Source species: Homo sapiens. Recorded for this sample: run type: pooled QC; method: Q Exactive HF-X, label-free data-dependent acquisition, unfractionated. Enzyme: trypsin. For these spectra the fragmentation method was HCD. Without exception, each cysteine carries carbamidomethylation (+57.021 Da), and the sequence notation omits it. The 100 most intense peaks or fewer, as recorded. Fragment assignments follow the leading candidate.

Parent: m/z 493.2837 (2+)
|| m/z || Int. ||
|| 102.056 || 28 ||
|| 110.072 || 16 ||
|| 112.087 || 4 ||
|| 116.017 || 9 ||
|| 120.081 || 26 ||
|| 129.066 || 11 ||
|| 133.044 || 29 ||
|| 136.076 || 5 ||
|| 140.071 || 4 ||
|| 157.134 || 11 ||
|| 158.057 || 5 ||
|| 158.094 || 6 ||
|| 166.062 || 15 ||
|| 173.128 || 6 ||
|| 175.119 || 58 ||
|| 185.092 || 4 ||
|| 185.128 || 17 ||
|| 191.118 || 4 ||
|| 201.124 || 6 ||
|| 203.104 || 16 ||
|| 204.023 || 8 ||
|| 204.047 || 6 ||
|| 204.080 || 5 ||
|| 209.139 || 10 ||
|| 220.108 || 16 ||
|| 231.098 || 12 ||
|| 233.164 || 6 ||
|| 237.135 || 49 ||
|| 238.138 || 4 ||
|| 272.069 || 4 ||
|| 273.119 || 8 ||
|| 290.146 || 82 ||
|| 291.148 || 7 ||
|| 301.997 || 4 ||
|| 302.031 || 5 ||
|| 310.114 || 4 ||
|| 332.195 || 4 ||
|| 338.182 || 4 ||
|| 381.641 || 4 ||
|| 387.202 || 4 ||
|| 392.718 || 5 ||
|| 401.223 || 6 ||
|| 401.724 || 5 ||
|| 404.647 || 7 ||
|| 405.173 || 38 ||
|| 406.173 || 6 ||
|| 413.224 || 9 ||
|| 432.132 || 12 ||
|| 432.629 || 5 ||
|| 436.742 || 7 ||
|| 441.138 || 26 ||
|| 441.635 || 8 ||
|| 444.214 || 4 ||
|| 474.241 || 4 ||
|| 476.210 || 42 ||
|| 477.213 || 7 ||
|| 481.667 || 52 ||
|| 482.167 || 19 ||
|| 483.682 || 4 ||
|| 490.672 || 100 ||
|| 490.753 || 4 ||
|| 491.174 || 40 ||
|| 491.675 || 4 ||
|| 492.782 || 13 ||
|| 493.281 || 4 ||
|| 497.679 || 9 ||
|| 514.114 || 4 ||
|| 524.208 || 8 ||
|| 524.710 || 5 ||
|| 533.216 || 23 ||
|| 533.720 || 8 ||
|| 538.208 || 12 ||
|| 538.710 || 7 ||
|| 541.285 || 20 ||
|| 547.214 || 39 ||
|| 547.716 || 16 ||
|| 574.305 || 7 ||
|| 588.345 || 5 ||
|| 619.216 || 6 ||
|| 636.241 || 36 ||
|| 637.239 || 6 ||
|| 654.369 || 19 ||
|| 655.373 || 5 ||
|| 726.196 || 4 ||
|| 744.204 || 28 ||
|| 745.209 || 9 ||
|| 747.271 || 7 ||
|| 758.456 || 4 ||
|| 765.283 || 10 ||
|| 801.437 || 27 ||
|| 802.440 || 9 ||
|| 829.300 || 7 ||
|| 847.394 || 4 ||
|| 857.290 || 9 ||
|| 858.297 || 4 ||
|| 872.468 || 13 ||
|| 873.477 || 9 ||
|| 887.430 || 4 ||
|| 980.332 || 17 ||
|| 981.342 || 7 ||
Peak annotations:
mz,ion
175.119,y1 +R
413.224,y3 +TH
541.285,y4 +Q
654.369,y5 +L
801.437,y6 +F
401.223,y6(2+)
872.468,y7 +A
436.742,y7(2+)
185.128,b2 +IA
332.195,b3 +F
158.094,y1-17
157.134,a2
493.281,prec(2+)
110.072,imm. H
112.087,imm. R-17
120.081,imm. F
401.724,y6(2+) isotope
655.373,y5 isotope
802.440,y6 isotope
873.477,y7 isotope
First choice: IAFLQTHR
Est. probability: 99%
Other possibilities: nothing close
Calculated monoisotopic mass: 984.5505 Da
Share of listed intensity explained: 20%
Bond coverage: 6 of 7
Protein match: Myomesin-3 (MYOM3, Q5VTT5)
Location: 113-120
Species: Homo sapiens
Specificity: one end was not made by the enzyme
Order not fixed by the main ion series: T6-H7